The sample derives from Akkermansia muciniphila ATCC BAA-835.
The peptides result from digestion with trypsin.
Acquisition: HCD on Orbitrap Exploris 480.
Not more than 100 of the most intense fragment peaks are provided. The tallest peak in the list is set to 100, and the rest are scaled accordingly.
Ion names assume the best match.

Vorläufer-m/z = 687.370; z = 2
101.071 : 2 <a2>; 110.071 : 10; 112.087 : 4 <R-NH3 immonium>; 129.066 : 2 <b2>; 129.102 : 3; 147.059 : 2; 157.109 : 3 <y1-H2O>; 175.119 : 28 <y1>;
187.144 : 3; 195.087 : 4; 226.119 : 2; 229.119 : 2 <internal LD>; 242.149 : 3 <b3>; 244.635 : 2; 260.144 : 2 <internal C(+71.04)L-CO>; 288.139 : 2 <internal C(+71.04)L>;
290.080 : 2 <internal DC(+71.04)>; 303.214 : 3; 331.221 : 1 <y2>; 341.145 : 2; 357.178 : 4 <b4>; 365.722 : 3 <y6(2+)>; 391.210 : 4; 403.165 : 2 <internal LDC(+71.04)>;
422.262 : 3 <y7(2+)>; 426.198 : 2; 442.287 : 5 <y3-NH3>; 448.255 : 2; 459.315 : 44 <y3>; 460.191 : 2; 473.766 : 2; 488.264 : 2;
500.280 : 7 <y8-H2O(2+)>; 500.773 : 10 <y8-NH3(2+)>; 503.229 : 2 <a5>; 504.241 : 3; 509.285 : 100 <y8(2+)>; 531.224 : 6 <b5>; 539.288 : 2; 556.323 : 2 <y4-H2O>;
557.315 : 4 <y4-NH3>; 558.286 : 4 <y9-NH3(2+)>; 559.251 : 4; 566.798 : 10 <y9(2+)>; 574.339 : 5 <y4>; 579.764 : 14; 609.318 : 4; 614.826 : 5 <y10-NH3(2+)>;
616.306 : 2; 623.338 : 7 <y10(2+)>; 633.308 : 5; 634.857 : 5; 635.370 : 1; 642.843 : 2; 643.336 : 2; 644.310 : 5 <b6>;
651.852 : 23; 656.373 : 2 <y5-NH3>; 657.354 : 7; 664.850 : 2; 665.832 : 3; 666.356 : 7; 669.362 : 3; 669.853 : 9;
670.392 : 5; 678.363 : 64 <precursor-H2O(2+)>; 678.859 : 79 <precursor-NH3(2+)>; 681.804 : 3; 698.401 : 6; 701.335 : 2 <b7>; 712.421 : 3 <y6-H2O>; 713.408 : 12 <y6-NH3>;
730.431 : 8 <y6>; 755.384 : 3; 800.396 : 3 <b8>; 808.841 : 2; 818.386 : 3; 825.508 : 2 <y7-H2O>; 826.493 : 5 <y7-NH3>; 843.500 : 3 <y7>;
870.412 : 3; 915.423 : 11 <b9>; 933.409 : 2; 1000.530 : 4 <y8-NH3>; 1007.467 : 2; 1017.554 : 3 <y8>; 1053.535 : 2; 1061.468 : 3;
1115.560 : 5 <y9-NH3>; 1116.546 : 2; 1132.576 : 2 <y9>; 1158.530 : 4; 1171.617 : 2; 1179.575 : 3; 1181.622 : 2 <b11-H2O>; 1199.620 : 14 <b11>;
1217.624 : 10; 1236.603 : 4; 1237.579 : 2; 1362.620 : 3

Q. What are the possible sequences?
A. GALDC(+71.04)LGVDKRR (confidence 0.90)

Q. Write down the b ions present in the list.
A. b2, b3, b4, b5, b6, b7, b8, b9 and b11.